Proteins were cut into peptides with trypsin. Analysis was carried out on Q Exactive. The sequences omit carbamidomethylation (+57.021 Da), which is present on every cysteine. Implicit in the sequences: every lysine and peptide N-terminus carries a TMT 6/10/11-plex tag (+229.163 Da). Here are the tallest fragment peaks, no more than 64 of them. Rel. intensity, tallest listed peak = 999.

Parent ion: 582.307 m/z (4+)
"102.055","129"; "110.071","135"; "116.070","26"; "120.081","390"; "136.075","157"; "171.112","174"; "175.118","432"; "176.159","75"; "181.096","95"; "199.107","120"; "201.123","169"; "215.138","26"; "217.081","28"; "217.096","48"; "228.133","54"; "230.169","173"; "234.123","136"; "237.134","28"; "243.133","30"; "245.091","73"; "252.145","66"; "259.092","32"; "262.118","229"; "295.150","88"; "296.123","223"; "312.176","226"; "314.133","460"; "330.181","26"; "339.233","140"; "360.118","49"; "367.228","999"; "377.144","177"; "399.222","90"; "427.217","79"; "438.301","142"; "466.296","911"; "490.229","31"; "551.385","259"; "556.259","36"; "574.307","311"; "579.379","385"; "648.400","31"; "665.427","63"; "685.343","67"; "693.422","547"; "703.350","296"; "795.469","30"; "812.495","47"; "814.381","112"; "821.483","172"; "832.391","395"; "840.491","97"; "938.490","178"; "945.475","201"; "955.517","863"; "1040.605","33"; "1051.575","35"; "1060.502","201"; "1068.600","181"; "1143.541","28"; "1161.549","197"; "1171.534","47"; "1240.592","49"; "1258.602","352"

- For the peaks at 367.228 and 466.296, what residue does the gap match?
  The difference is 99.068, which corresponds to valine (V), residue mass 99.068.

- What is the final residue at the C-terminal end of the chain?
  It is arginine (R).

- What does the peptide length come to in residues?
  Peptide length = 17 residues.

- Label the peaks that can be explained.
  175.118 (y1); 312.176 (y2); 574.307 (y4); 703.350 (y5); 832.391 (y6); 945.475 (y7); 1060.502 (y8); 1161.549 (y9); 1258.602 (y10); 367.228 (b1); 466.296 (b2); 579.379 (b3); 693.422 (b4); 840.491 (b5); 955.517 (b6); 1068.600 (b7); 295.150 (y2-NH3); 685.343 (y5-H2O); 814.381 (y6-H2O); 1143.541 (y9-H2O); 1240.592 (y10-H2O); 938.490 (b6-NH3); 1051.575 (b7-NH3); 339.233 (a1); 438.301 (a2); 551.385 (a3); 665.427 (a4); 812.495 (a5); 1040.605 (a7); 171.112 (internal-PT-CO); 181.096 (internal-PT-H2O); 199.107 (internal-PT); 215.138 (internal-IE-CO); 217.081 (internal-TD); 228.133 (internal-IN); 234.123 (internal-NF-CO); 237.134 (internal-VH); 243.133 (internal-IE); 259.092 (internal-EE); 262.118 (internal-NF); 296.123 (internal-PTD-H2O); 314.133 (internal-PTD); 377.144 (internal-NFD); 427.217 (internal-DLPT); 490.229 (internal-INFD); 556.259 (internal-PTDIE); 102.055 (Imm-E); 110.071 (Imm-H); 120.081 (Imm-F); 136.075 (Imm-Y); 230.169 (cleaved tag)

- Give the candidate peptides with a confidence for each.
  HVINFDLPTDIEEYVHR (almost certain)

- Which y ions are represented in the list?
  y1, y2, y4, y5, y6, y7, y8, y9 and y10.